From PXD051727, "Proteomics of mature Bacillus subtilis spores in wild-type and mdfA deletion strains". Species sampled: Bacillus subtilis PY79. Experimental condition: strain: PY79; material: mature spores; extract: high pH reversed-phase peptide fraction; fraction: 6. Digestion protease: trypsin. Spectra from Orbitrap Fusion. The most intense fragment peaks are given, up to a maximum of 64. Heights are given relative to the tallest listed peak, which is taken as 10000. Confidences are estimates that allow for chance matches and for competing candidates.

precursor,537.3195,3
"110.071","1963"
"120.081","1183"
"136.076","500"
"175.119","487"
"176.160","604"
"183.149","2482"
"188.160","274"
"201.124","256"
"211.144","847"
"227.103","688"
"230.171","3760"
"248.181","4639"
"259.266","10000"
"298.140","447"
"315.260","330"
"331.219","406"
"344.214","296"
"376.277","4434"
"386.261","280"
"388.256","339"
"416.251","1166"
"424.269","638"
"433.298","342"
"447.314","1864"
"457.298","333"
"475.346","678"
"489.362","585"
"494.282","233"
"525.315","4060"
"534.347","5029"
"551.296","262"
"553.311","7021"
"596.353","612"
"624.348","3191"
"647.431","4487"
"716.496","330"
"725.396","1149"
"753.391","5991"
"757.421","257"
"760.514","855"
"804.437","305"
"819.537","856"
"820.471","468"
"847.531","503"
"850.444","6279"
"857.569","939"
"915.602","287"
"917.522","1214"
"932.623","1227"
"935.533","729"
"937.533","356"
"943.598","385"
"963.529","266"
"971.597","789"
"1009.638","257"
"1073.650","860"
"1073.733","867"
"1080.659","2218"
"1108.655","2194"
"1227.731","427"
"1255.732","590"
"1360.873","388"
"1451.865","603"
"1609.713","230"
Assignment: [+229.1629]-WHAEPILSAK[+229.1629], almost certain, 99%
Modifications: a TMT 6/10/11-plex tag on the N-terminus and a TMT 6/10/11-plex tag on K10
Precursor mass error: -1.7 ppm
Share of listed intensity explained: 61%
Bond coverage: 9 of 9
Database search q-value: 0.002
Protein match: Alkaline phosphatase 4 (phoA, P19406)
Location: 345-354
Neutral mass: 1608.937 Da
Order not fixed by the main ion series: none
Ion assignments:
"110.071","1963" <immonium H>
"120.081","1183" <unknown>
"136.076","500" <unknown>
"175.119","487" <unknown>
"176.160","604" <unknown>
"183.149","2482" <internal PI-CO>
"188.160","274" <unknown>
"201.124","256" <internal LS>
"211.144","847" <internal PI>
"227.103","688" <internal EP>
"230.171","3760" <cleaved tag>
"248.181","4639" <unknown>
"259.266","10000" <unknown>
"298.140","447" <internal AEP>
"315.260","330" <unknown>
"331.219","406" <unknown>
"344.214","296" <unknown>
"376.277","4434" <y1>
"386.261","280" <unknown>
"388.256","339" <a1>
"416.251","1166" <b1>
"424.269","638" <unknown>
"433.298","342" <unknown>
"447.314","1864" <y2>
"457.298","333" <unknown>
"475.346","678" <unknown>
"489.362","585" <unknown>
"494.282","233" <unknown>
"525.315","4060" <a2>
"534.347","5029" <y3>
"551.296","262" <unknown>
"553.311","7021" <b2>
"596.353","612" <a3>
"624.348","3191" <b3>
"647.431","4487" <y4>
"716.496","330" <unknown>
"725.396","1149" <a4>
"753.391","5991" <b4>
"757.421","257" <unknown>
"760.514","855" <y5>
"804.437","305" <unknown>
"819.537","856" <unknown>
"820.471","468" <unknown>
"847.531","503" <unknown>
"850.444","6279" <b5>
"857.569","939" <y6>
"915.602","287" <unknown>
"917.522","1214" <unknown>
"932.623","1227" <unknown>
"935.533","729" <a6>
"937.533","356" <unknown>
"943.598","385" <unknown>
"963.529","266" <b6>
"971.597","789" <unknown>
"1009.638","257" <unknown>
"1073.650","860" <unknown>
"1073.733","867" <unknown>
"1080.659","2218" <unknown>
"1108.655","2194" <unknown>
"1227.731","427" <unknown>
"1255.732","590" <unknown>
"1360.873","388" <unknown>
"1451.865","603" <unknown>
"1609.713","230" <unknown>